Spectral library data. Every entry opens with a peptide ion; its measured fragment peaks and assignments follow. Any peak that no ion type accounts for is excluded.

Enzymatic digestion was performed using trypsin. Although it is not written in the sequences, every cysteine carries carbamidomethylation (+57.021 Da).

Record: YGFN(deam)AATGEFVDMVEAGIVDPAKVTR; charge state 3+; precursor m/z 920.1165
336.214 6 y6 2+
483.185 7 b4
526.231 12 a5
554.223 11 b5
625.263 9 b6
628.353 8 y12 2+
671.423 23 y6
708.304 5 b7-H2O
786.445 11 y7
846.752 49 y24 3+
865.757 13 y25 3+
885.520 14 y8
914.113 34 precursor-H2O 3+
923.986 20 y17 2+
988.509 14 y18 2+
1017.015 72 y19 2+
1055.619 6 y10
1067.541 94 y20 2+
1103.060 100 y21 2+
1138.579 39 y22 2+
1196.090 46 y23 2+
1255.698 11 y12
Chance of being right: 98%

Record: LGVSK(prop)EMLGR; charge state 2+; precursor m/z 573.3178
175.121 7 y1
345.222 14 y3
428.254 10 int. GVSK(prop)
476.263 27 y4
605.309 70 y5
771.431 7 y6-H2O
789.434 44 y6
858.457 11 y7-H2O
876.468 100 y7
1032.556 26 y9
Chance of being right: 90%

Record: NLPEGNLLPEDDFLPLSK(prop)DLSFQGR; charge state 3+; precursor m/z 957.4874
360.202 2 y3
457.159 6 int. PEDD
503.766 2 y8 2+
507.267 6 y4
511.252 2 b5
547.285 5 y9 2+
594.307 11 y5
597.327 4 int. PLSK(prop)D
643.343 6 y11-H2O 2+
652.352 100 y11 2+
707.382 6 y6
721.359 4 b7-NH3
738.384 5 b7
822.417 14 y7
834.431 20 b8-NH3
851.461 20 b8
1006.526 8 y8
1010.501 33 y17 2+
1067.038 5 y18 2+
1093.563 10 y9
1303.697 40 y11
1322.158 6 y23 2+
1454.684 6 b13
1567.761 8 b14
Chance of being right: 90%

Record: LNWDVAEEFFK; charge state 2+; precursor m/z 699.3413
228.134 20 b2
294.184 16 y2
330.133 20 int. AEE
397.187 16 b3-NH3
406.162 15 int. EEF
415.185 9 int. DVAE
424.187 7 int. EFF
429.197 12 int. VAEE
441.248 54 y3
477.199 23 int. AEEF
529.240 11 b4
570.289 51 y4
634.283 5 y10-NH3 2+
681.318 12 y5-H2O
770.374 100 y6
869.441 73 y7
984.468 81 y8
1170.549 50 y9
1284.591 10 y10
Chance of being right: 99%